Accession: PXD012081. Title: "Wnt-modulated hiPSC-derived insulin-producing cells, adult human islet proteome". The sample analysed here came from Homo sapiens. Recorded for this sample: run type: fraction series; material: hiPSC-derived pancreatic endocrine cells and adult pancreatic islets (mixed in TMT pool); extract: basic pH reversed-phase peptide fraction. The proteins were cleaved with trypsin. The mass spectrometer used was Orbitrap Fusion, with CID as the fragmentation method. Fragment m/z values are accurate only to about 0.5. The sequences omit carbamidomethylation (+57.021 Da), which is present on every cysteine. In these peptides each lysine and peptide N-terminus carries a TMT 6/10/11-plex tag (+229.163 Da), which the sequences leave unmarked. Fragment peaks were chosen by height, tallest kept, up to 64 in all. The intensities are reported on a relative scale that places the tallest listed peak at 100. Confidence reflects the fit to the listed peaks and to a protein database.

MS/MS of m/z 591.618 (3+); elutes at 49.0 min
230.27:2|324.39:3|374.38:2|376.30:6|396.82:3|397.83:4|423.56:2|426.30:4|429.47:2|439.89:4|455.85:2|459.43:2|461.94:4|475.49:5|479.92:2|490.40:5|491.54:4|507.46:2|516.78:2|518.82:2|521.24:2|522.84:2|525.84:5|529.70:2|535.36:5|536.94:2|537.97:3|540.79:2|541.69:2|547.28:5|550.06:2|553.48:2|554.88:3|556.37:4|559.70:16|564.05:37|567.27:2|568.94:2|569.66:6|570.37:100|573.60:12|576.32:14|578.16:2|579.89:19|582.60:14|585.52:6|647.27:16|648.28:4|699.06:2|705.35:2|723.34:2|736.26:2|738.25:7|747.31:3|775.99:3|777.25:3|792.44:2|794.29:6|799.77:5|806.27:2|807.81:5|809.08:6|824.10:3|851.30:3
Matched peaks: {"b7²⁺": 564.05, "y5": 647.27, "y9²⁺": 582.60, "y9-H2O²⁺": 573.60, "b4": 738.25, "y6": 794.29, "y5 13C": 648.28, "b5": 851.30}
Best candidate: YESELQM(ox)PDIM(ox)R (99%)
Explained intensity: 24%
Bonds covered: 5 of 11
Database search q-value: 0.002
Source protein: N-alpha-acetyltransferase 30 (NAA30, Q147X3)
Protein positions: 218-229
Species: Homo sapiens
Neutral mass: 1771.832 Da
Residues whose order the peaks leave open: Y1-S3, P8-R12